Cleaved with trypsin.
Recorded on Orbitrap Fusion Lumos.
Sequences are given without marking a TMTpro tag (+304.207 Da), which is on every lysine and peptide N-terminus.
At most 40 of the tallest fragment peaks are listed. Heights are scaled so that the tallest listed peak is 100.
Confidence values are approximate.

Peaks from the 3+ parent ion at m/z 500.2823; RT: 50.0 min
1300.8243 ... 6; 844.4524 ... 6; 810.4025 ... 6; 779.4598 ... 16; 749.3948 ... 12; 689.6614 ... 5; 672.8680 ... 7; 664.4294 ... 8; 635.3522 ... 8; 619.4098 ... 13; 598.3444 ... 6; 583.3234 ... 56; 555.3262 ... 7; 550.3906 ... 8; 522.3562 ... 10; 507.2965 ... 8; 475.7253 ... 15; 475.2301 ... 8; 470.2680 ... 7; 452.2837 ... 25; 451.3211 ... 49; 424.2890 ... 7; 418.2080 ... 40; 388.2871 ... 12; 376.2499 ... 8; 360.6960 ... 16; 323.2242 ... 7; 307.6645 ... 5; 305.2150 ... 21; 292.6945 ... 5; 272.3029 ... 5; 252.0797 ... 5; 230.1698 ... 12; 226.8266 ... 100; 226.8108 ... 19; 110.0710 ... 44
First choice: FMHDNVK
Posterior probability: 0.99
Mods: only the fixed ones | Calculated monoisotopic mass: 1497.8259 Da | Error: -0.6 ppm | Share of listed intensity explained: 51% | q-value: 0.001
Fragment ions: b2+ (583.3234), y1+ (451.3211), H immonium (110.0710), b4++ (418.2080), b1+ (452.2837), cleaved tag (305.2150), b3++ (360.6960), y4+ (779.4598), y3+ (664.4294), b5++ (475.2301), y2+ (550.3906), a1+ (424.2890), a2+ (555.3262)